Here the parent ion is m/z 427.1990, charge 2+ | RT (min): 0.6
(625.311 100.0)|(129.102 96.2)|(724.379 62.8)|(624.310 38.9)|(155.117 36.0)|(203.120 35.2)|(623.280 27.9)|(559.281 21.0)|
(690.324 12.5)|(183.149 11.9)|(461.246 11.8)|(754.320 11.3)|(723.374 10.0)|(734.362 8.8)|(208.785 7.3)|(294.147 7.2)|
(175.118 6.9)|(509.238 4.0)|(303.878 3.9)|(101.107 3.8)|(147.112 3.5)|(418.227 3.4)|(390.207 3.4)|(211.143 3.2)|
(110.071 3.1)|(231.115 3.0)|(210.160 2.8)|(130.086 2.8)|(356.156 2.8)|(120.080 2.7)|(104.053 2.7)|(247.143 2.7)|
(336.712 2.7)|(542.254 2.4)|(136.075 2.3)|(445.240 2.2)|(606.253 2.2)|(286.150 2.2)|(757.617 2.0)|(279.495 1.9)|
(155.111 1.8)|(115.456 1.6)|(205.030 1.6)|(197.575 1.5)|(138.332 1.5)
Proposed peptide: VMNSQM[Oxidation]K (confidence 99%)
Elemental formula: C33H60N10O12S2
Mass error: +0.1 ppm
Share of listed intensity explained: 41%
Protein: Charged multivesicular body protein 2b (CHMP2B, Q9UQN3)
Measured neutral mass: 852.383 Da
Annotation:
* 101.107 = K immonium
* 104.053 = M immonium
* 129.102 = y1-H2O+
* 130.086 = y1-NH3+
* 147.112 = y1+
* 203.120 = a2+
* 231.115 = b2+
* 294.147 = y2+
* 445.240 = y4-CH4SO+
* 509.238 = y4+
* 559.281 = y5-CH4SO+
* 606.253 = y5-NH3+
* 623.280 = y5+
* 690.324 = y6-CH4SO+
* 754.320 = y6+
Probably mixed in: KVYASQR (2+), giving y1+ 175.118, y3+ 390.207, y4+ 461.246, y5+ 624.310, y6+ 723.374

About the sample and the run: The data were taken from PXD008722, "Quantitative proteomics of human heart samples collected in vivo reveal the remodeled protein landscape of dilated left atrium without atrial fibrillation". Source organism: Homo sapiens. The sample: material: right atrium biopsy; clinical group: mitral valve regurgitation; fraction: 11. Enzyme used for proteolysis: trypsin. Fragmentation by HCD; spectra measured on Q Exactive.